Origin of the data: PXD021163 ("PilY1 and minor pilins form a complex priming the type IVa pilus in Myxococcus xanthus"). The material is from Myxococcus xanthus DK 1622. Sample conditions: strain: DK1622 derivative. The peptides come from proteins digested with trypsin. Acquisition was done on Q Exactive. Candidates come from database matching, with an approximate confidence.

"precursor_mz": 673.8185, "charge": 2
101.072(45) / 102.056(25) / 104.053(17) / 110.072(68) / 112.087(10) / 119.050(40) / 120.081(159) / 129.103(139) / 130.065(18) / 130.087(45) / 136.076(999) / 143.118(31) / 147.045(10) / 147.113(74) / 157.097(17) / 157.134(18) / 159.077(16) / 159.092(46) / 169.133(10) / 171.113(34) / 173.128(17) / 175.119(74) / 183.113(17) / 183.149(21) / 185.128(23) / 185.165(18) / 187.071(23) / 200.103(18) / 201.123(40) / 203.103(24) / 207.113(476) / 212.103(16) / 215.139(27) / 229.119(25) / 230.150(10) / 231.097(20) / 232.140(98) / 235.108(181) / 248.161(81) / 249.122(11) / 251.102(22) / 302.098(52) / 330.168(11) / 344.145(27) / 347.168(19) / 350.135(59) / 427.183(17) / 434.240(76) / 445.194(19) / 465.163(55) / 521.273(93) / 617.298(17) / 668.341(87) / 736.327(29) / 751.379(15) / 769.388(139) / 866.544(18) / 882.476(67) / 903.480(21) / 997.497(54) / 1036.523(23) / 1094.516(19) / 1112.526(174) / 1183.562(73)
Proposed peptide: YADDLTFSWTK, 99%
Modifications: none; Formula: C63H87N13O20; Monoisotopic mass: 1345.6190 Da; Mass error: +2.5 ppm; Explained intensity: 80%; Bond coverage: 10 of 10; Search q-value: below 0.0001; Neutral mass: 1345.622 Da
Matched peaks: 147.113 (y1); 248.161 (y2); 434.240 (y3); 521.273 (y4); 668.341 (y5); 769.388 (y6); 882.476 (y7); 997.497 (y8); 1112.526 (y9); 1183.562 (y10); 235.108 (b2); 350.135 (b3); 465.163 (b4); 129.103 (y1-18); 130.087 (y1-17); 230.150 (y2-18); 751.379 (y6-18); 1094.516 (y9-18); 207.113 (a2); 159.077 (internal-AD-28); 187.071 (internal-AD); 201.123 (internal-DL-28); 215.139 (internal-LT); 229.119 (internal-DL); 249.122 (internal-TF); 302.098 (internal-ADD); 330.168 (internal-DLT); 344.145 (internal-DDL); 445.194 (internal-DDLT); 120.081 (imm. F); 136.076 (imm. Y); 159.092 (imm. W)